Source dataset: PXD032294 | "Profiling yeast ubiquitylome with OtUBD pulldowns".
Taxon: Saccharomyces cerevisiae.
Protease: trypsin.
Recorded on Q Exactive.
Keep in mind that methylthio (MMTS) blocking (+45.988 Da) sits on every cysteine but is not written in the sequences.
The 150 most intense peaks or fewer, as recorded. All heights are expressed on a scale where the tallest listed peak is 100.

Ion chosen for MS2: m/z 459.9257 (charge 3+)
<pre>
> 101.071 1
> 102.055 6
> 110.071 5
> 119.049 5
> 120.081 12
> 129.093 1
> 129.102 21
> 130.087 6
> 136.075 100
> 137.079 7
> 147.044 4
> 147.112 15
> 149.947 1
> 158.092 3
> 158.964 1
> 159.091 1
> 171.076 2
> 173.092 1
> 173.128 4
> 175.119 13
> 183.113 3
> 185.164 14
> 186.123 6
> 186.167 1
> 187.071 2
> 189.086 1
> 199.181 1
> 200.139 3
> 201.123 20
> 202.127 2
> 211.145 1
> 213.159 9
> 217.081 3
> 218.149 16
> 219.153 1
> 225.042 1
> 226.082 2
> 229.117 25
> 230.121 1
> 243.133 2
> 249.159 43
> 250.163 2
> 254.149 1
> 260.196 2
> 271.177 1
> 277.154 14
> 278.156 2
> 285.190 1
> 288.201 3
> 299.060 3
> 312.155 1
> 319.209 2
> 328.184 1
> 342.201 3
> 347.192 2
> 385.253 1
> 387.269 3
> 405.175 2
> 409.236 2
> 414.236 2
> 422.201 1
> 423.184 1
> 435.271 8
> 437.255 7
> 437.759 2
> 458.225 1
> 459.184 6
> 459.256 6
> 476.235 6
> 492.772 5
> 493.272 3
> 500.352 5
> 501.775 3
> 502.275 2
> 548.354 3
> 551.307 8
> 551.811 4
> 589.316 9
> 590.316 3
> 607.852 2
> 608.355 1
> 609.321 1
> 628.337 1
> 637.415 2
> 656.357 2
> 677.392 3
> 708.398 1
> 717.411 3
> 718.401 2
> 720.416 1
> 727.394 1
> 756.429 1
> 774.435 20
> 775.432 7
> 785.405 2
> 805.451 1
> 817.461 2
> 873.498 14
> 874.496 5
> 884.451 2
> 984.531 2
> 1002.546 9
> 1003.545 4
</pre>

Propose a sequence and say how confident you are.
1) YLVEVGKIEEAK (confident)

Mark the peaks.
102.055  imm(E)
129.102  y1-H2O
130.087  y1-NH3
136.075  imm(Y)
137.079  imm(Y) M+1
147.112  y1
185.164  internal LV-CO
186.123  internal GK
186.167  internal LV-CO M+1
200.139  y2-H2O
201.123  y2-NH3
202.127  y2-NH3 M+1
213.159  internal LV
218.149  y2
219.153  y2 M+1
229.117  internal VE
230.121  internal VE M+1
243.133  internal IE
249.159  a2
250.163  a2 M+1
277.154  b2
278.156  b2 M+1
285.190  internal VGK
328.184  internal VEV
342.201  internal LVE
347.192  y3
414.236  internal EVGK
437.255  y8 2+
437.759  y8 2+ M+1
458.225  y4-H2O
476.235  y4
492.772  y9-H2O 2+
493.272  y9-H2O 2+ M+1
501.775  y9 2+
502.275  y9 2+ M+1
551.307  y10 2+
551.811  y10 2+ M+1
589.316  y5
590.316  y5 M+1
607.852  y11 2+
608.355  y11 2+ M+1
717.411  y6
756.429  y7-H2O
774.435  y7
775.432  y7 M+1
873.498  y8
874.496  y8 M+1
984.531  y9-H2O
1002.546  y9
1003.545  y9 M+1

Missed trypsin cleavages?
missed=1; after K7.